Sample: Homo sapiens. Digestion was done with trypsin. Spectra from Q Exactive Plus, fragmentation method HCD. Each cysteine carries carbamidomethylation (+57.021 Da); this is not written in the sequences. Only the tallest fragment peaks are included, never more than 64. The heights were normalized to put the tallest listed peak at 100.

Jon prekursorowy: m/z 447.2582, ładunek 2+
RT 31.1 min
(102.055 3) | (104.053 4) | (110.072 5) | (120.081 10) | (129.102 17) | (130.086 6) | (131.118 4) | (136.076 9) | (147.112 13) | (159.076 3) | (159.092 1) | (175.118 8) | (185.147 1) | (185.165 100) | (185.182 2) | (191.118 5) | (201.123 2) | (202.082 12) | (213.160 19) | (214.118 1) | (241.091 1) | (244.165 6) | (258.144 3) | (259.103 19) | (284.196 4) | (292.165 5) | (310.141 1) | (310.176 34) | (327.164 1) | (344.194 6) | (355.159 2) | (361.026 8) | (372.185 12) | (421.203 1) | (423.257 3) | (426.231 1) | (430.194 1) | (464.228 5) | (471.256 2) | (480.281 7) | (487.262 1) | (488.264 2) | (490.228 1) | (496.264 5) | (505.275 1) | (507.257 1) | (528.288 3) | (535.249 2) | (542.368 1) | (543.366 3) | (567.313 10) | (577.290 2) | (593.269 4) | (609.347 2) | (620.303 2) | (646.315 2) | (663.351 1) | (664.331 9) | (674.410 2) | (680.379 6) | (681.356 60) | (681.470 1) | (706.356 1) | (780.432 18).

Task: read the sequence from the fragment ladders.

For the precursor at m/z 447.2582 in charge state 2+, the neutral mass is 892.502 Da.

y series from the C-terminal end, starting value H2O + H+ (19.018):
y1 147.112: +128.094 = K
y2 310.176: +163.064 = Y
y3 423.257: +113.081 = L/I
y4 480.281: +57.024 = G
y5 567.313: +87.032 = S
y6 681.356: +114.043 = N
From the final y ion to the whole peptide (MH+): 212.15 = perhaps L/I + V (order unknown)

b ladder as read from the N-terminus, with a proton (1.007) as the base:
b2 213.160: +212.153 = perhaps L/I + V (order unknown)
b? 471.256: +258.096 = tentatively E + E
From the last b ion up to MH+ less water: 404.24 = a gap, not read here

Reading, N- to C-terminus: <212.153>NSGLYK (unresolved stretches are given as masses). Mass does not tell L from I, so L stands for either.

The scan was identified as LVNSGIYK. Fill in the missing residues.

212.153 = LV (calculated 212.152)
Whole peptide: calculated 892.502 Da, measured 892.502.

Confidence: very high, 99%
Explained peaks:
129.102 y1-H2O
130.086 y1-NH3
136.076 immonium Y
147.112 y1
185.165 a2
202.082 int NS
213.160 b2
214.118 int VN
241.091 int NSG-H2O
258.144 int SGI
259.103 int NSG
292.165 y2-H2O
310.176 y2
372.185 int NSGI
423.257 y3
471.256 b5
480.281 y4
567.313 y5
663.351 y6-H2O
664.331 y6-NH3
681.356 y6